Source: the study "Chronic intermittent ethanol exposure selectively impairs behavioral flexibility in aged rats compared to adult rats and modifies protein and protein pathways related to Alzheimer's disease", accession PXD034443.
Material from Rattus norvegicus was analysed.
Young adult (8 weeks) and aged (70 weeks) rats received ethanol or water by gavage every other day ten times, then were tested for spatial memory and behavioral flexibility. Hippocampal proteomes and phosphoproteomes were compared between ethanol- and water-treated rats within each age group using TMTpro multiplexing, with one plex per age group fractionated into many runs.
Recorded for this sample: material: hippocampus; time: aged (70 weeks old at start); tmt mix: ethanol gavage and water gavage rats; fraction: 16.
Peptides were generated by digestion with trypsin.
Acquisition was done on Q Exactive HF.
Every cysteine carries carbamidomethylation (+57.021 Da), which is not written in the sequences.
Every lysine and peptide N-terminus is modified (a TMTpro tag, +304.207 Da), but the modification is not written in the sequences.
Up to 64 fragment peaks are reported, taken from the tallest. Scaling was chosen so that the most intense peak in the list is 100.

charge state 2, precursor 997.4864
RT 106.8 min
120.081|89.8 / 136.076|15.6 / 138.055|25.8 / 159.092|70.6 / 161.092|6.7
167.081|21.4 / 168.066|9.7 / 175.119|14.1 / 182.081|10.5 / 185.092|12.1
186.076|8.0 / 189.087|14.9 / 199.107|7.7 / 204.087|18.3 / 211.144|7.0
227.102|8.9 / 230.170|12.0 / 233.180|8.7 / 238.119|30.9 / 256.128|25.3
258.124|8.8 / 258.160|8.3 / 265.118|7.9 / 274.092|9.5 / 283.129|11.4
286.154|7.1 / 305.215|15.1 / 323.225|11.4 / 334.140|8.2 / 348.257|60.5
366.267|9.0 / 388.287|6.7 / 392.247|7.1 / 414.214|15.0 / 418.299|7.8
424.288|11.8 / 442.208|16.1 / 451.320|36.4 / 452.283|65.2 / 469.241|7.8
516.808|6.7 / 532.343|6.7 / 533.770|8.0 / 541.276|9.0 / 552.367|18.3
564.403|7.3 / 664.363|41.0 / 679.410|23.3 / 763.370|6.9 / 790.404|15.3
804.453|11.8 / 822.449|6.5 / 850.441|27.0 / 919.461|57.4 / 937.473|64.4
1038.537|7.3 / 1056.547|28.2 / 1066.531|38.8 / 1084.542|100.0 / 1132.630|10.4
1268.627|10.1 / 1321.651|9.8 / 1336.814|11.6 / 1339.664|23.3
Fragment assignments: 120.081 is immonium F | 136.076 is immonium Y | 159.092 is immonium W | 161.092 is ST-CO internal | 167.081 is PS-H2O internal | 182.081 is y1 | 185.092 is PS internal | 189.087 is ST internal | 238.119 is PSA-H2O internal | 256.128 is PSA internal | 258.124 is AW internal | 258.160 is WV-CO internal | 265.118 is y2-H2O | 283.129 is y2 | 286.154 is WV internal | 305.215 is cleaved tag | 424.288 is a1 | 442.208 is PSAW internal | 452.283 is b1 | 541.276 is PSAWV internal | 664.363 is b3 | 822.449 is a4 | 850.441 is b4 | 919.461 is b5-H2O | 937.473 is b5 | 1056.547 is a6 | 1066.531 is b6-H2O | 1084.542 is b6 | 1268.627 is b8 | 1321.651 is b9-H2O | 1339.664 is b9
Top hit: FPDWSFPSAWVSTY (confident, 99%)
Modified residues: only the fixed ones | Molecular formula: C92[13C]7H129N17[15N]2O25 | Theoretical neutral mass: 1992.9583 Da | Matched intensity: 67% | Backbone bonds with an ion: 9 of 13 | Measured neutral mass: 1992.958 Da